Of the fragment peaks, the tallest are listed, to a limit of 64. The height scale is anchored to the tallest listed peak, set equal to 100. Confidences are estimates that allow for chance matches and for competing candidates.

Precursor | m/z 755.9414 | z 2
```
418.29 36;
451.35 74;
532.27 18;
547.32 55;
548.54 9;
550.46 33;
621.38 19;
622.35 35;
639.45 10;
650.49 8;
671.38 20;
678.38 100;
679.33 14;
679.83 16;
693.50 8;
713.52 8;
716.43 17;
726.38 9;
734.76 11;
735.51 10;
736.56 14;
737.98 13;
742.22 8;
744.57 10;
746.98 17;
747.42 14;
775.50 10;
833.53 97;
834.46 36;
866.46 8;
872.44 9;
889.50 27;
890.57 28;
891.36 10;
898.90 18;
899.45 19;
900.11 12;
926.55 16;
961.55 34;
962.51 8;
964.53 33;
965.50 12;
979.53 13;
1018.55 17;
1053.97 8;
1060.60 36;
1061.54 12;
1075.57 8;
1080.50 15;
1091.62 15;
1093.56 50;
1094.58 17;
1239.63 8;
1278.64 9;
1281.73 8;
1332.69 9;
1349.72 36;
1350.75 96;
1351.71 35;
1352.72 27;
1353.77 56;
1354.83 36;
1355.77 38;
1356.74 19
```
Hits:
- [TMTpro]-IEMPGEVK[TMTpro]: 99%
Theoretical neutral mass: 1509.8722 Da; Protein's organism: Homo sapiens; Neutral mass: 1509.868 Da
Peaks accounted for: y1 451.35; y2 550.46; y4 736.56; y5 833.53; y6 964.53; y7 1093.56; b1 418.29; b2 547.32; b3 678.38; b4 775.50; b6 961.55; b7 1060.60; y7-H2O 1075.57; a3 650.49; p-H2O++ 746.98; y5 isotope 834.46; b6 isotope 962.51; y6 isotope 965.50; b7 isotope 1061.54; y7 isotope 1094.58

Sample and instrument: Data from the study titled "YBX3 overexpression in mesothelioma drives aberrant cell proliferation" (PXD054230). Sample organism: Homo sapiens. OOPS (AGPC phase partition) interfaces and inputs solubilised in RapiGest, reduced, alkylated, trypsin digested, TMTpro labelled, high-pH reverse-phase fractionated; nano-LC C18 on Orbitrap Eclipse, DDA with TMT MS2/MS3. Sample conditions: material: cultured cells; mixed conditions: mesothelioma patient-derived cell lines 7T, 8T, 13T and healthy primary control cells. Enzymatic digestion was performed using trypsin. These are CID spectra. Fragment masses are of low resolution, good to about 0.5 m/z.